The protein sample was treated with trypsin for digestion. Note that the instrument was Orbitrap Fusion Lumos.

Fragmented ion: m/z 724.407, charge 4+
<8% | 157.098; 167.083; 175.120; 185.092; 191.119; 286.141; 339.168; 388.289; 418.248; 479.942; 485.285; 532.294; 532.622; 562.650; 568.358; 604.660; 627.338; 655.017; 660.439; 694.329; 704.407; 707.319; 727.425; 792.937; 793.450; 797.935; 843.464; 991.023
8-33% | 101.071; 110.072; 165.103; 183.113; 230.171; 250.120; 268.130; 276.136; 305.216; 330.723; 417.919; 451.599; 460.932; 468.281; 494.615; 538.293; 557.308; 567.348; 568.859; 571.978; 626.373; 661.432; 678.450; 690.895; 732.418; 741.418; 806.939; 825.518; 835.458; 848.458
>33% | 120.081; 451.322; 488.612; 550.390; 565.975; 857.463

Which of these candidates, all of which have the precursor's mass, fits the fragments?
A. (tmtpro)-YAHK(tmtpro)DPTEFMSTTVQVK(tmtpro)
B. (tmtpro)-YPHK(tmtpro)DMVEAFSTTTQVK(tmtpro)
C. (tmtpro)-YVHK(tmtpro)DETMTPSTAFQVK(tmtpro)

C = (tmtpro)-YVHK(tmtpro)DETMTPSTAFQVK(tmtpro).

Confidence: 99%
Interpreted peaks: [(101.071, "Q immonium"), (110.072, "H immonium"), (120.081, "F immonium"), (157.098, "int. PS-CO"), (167.083, "int. PS-H2O"), (185.092, "int. PS"), (268.130, "int. TPS-H2O"), (276.136, "int. FQ"), (286.141, "int. TPS"), (305.216, "whole tag"), (417.919, "b(5)^3"), (451.322, "y(1)"), (460.932, "b(6)^3"), (468.281, "b(1)"), (494.615, "b(7)^3"), (538.293, "b(8)^3"), (550.390, "y(2)"), (567.348, "b(2)"), (568.859, "b(4)^2"), (571.978, "b(9)^3"), (626.373, "b(5)^2"), (660.439, "y(3)-H2O"), (678.450, "y(3)"), (690.895, "b(6)^2"), (704.407, "b(3)"), (732.418, "b(7)-H2O^2"), (741.418, "b(7)^2"), (797.935, "b(8)-H2O^2"), (806.939, "b(8)^2"), (825.518, "y(4)"), (848.458, "b(9)-H2O^2"), (857.463, "b(9)^2"), (991.023, "b(12)-H2O^2")]